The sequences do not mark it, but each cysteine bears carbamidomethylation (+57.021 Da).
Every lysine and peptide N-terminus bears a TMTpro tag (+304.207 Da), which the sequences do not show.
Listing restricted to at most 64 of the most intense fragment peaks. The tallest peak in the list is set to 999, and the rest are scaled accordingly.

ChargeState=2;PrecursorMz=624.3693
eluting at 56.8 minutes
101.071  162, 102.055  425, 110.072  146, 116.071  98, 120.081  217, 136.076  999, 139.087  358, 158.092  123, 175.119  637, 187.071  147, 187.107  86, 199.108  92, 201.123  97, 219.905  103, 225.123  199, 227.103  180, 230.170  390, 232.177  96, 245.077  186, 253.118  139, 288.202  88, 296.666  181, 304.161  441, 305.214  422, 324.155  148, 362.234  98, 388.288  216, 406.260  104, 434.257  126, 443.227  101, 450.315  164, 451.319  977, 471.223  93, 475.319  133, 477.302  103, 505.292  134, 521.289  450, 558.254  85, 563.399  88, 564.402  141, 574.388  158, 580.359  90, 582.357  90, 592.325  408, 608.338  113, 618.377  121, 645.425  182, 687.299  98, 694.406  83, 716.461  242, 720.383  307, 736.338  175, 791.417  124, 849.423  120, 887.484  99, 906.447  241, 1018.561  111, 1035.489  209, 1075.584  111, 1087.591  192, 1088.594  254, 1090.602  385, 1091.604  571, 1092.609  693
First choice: GLVAAVEER
How sure: good, 90%
Formula: C48[13C]7H95N13[15N]2O17; Calculated mass: 1246.7206 Da; Matched intensity: 20%; Residues whose order the peaks leave open: V6-E7
Assignments: imm. E at 102.055, y1-NH3+ at 158.092, y1+ at 175.119, y2+ at 304.161, intact tag at 305.214, b1+ at 362.234, b2+ at 475.319, b3+ at 574.388, b4+ at 645.425, b5+ at 716.461

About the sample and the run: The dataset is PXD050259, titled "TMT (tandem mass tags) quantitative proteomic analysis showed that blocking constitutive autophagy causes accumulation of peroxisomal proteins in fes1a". organism=Arabidopsis thaliana. The sample: material: seedlings; medium: MS solid medium. Digestion: trypsin. Fragmentation was carried out by HCD, with Q Exactive HF as the instrument.